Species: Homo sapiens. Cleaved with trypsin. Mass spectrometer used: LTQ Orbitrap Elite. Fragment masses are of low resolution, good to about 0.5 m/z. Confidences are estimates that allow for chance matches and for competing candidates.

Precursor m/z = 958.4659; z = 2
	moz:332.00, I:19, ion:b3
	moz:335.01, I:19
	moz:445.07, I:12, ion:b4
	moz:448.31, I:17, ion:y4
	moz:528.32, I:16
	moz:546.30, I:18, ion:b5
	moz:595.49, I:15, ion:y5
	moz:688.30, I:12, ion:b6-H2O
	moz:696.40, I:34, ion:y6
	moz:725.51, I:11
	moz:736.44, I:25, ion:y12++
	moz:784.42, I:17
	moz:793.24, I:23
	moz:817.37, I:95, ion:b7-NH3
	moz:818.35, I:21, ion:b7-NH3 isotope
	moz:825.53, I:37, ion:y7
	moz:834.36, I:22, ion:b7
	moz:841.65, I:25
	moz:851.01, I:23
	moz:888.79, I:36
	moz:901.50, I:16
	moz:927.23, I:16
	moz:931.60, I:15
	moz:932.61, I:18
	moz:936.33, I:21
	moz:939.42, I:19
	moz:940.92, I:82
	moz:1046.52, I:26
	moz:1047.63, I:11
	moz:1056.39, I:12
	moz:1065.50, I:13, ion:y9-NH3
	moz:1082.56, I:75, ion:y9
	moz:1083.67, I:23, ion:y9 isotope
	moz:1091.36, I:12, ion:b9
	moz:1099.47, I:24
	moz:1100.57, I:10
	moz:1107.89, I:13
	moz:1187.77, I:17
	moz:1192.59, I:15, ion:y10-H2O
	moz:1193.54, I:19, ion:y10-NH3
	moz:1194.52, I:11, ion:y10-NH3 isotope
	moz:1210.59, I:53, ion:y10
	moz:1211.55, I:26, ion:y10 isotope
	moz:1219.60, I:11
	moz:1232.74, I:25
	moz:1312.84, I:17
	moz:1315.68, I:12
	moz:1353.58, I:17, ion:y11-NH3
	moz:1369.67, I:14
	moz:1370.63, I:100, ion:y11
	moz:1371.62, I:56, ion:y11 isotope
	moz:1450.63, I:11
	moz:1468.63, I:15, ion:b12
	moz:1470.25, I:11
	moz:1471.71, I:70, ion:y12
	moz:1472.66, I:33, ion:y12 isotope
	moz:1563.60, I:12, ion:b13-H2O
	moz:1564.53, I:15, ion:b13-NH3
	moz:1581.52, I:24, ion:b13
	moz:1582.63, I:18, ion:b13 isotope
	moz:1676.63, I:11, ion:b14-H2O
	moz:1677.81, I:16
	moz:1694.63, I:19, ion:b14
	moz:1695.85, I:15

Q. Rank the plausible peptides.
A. TDDLTC[+57.0215]QQEETFLLAK[+4.0251]
Est. probability: 0.99

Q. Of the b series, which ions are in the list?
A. b3, b4, b5, b7, b9, b12, b13 and b14.